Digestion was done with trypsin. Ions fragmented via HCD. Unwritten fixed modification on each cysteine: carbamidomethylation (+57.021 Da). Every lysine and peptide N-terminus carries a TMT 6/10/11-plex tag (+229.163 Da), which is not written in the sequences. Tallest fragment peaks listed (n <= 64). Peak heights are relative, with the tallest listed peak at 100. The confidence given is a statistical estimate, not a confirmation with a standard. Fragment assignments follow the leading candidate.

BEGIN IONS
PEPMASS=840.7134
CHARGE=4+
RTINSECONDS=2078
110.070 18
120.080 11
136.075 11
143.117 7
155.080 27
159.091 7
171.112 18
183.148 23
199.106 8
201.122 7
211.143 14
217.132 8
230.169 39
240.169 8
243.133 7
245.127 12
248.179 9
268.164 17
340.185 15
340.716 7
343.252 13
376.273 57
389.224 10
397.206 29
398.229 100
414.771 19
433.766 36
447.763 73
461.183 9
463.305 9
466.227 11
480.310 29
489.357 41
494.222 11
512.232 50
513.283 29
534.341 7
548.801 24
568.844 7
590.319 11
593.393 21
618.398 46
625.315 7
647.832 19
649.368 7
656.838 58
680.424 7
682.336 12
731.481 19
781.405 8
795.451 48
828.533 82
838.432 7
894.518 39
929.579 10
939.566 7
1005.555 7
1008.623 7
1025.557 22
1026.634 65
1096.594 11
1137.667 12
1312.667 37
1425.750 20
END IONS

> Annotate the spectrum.
376.273 = y1 +K; 489.357 = y2 +L; 618.398 = y3 +E; 731.481 = y4 +L; 828.533 = y5 +P; 414.771 = y5^2+; 929.579 = y6 +T; 1026.634 = y7 +P; 343.252 = b1 +I; 480.310 = b2 +H; 593.393 = b3 +I; 680.424 = b4 +S; 340.716 = b4^2+; 795.451 = b5 +D; 398.229 = b5^2+; 894.518 = b6 +V; 447.763 = b6^2+; 1025.557 = b7 +M; 513.283 = b7^2+; 1096.594 = b8 +A; 548.801 = b8^2+; 1312.667 = b10 +TD; 656.838 = b10^2+; 1425.750 = b11 +L; 1008.623 = y7-H2O; 1137.667 = y8-NH3; 568.844 = y8-H2O^2+; 389.224 = b5-H2O^2+; 590.319 = b9-H2O^2+; 647.832 = b10-H2O^2+; 781.405 = b13-H2O^2+; 143.117 = int(GL-CO); 155.080 = int(PG); 171.112 = int(GL); 183.148 = int(LP-CO); 199.106 = int(PT); 201.122 = int(IS); 211.143 = int(LP); 243.133 = int(LE); 268.164 = int(LPG); 340.185 = int(PLE); 397.206 = int(PGLE); 512.232 = int(PGLED); 625.315 = int(PGLEDL); 110.070 = immonium H; 230.169 = cleaved tag

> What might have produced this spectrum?
IHISDVMATDLPGLEDLGVQPTPLELK 0.99

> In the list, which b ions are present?
b1, b2, b3, b4, b5, b6, b7, b8, b10 and b11.

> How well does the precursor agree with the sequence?
The m/z calculates to 840.7189, so the error is -6.5 ppm.

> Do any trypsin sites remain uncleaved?
None were missed.

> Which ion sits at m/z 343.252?
What appears at m/z 343.252 is b1, namely the first residue (I), charge 1+.